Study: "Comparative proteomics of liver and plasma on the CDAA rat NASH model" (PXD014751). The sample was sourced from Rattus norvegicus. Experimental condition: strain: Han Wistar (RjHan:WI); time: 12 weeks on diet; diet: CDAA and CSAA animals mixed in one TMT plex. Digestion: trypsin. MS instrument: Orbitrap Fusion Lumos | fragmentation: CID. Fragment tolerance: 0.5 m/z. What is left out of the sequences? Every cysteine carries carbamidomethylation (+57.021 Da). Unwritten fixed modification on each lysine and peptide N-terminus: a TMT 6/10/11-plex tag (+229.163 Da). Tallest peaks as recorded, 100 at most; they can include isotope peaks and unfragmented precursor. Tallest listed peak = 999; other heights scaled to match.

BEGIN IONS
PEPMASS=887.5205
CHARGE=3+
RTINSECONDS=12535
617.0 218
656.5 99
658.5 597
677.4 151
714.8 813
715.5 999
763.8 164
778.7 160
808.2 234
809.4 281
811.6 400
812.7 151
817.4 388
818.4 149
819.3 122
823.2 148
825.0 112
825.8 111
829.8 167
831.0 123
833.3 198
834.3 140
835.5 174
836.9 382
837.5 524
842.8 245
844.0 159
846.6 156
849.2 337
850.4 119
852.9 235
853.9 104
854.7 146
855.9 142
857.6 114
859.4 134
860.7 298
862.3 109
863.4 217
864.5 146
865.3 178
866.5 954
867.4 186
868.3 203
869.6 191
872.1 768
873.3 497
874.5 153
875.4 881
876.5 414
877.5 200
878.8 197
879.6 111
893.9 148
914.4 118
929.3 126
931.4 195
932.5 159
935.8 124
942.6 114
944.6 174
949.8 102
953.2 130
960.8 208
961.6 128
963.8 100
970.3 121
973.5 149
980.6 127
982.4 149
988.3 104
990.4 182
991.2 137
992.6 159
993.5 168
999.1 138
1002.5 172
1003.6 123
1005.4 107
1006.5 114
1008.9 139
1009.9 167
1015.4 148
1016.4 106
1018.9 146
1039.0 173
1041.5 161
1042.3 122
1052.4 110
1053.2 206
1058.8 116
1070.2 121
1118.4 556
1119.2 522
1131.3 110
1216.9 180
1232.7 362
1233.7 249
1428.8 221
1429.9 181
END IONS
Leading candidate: KLVELCNLPFLPTPM(ox)GK [0.99]
Chemical formula: C114[13C]12H209N24[15N]3O30S2 | Theoretical neutral mass: 2659.5414 Da | Precursor mass error: -0.6 ppm | Bond coverage: 6 of 16 | Source protein: 2-hydroxyacyl-CoA lyase 1 (Hacl1, Q8CHM7) | Protein's organism: Rattus norvegicus | Order not shown by the fragments: K1-V3, E4-N7, P9-F10, P12-T13, P14-K17
Peak labels:
ion	m/z
y9++	617.0
b7++	658.5
y4	677.4
b8++	714.8
b10++	836.9
y6	875.4
y6 13C	876.5
y14++	931.4
b13++	992.6
y9	1232.7
y9 13C	1233.7
b8	1428.8
b8 13C	1429.9